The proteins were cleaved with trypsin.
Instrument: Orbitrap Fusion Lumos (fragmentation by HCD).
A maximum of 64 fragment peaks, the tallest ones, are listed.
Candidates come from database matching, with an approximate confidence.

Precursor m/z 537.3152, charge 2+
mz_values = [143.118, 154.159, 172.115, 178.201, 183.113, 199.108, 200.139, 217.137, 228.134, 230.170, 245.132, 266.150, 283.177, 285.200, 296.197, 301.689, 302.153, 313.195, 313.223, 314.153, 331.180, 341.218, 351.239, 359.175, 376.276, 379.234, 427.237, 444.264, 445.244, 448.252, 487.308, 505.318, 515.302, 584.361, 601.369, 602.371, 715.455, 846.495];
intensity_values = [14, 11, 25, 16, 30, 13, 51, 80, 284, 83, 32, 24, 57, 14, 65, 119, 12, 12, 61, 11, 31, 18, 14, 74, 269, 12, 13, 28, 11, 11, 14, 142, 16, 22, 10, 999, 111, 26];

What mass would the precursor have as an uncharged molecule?
1072.616 Da, calculated as (m/z − 1.00728) × 2.

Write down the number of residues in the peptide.
Peptide length = 8 residues.

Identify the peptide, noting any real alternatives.
- GGIMLPEK[TMT6plex] (confidence 0.99)

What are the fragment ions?
200.139 = a3 | 217.137 = internal-IM-CO | 228.134 = b3 | 230.170 = whole tag | 245.132 = internal-IM | 302.153 = internal-GIM | 331.180 = a4 | 359.175 = b4 | 376.276 = y1 | 487.308 = y2-H2O | 505.318 = y2 | 584.361 = y3-H2O | 602.371 = y3 | 715.455 = y4 | 846.495 = y5